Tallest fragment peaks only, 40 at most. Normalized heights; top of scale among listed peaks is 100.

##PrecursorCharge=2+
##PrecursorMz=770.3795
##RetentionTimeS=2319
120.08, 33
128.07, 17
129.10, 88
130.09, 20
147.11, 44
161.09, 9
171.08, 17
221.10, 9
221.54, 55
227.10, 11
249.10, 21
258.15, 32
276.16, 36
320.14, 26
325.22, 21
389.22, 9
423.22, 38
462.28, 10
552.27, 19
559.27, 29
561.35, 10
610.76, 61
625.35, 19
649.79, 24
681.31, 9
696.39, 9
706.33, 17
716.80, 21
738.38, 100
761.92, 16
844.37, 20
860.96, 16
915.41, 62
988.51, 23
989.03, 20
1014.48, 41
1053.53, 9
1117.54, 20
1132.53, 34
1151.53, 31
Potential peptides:
  KLM(+15.99)HVAYEEFEK, very high, 99%
Modified residues: oxidation on M3
Precursor error: +0.3 ppm
Intensity explained: 68%
Backbone bonds with an ion: 11 of 11
Protein: Cytoplasmic dynein 1 heavy chain 1 (DYNC1H1, Q14204)
Organism: Homo sapiens
Order not shown by the fragments: none
Identified fragments: imm(F) at 120.08; y1-H2O at 129.10; y1-NH3 at 130.09; y1 at 147.11; y2-H2O at 258.15; y2 at 276.16; b3-CH4SO at 325.22; b3 at 389.22; y3 at 423.22; b4-CH4SO at 462.28; y4 at 552.27; b9^2 at 559.27; b5-CH4SO at 561.35; b5 at 625.35; y10^2 at 649.79; y5 at 681.31; b6 at 696.39; y11^2 at 706.33; parent-CH4SO^2 at 738.38; y6 at 844.37; y7 at 915.41; y8 at 1014.48; b9-CH4SO at 1053.53; b9 at 1117.54; y9 at 1151.53

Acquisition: Derived from Homo sapiens. Experimental condition: material: kidney tissue; method: LC-MS/MS, Q Exactive HF. Proteins were subjected to digestion with trypsin. Fragmented using HCD.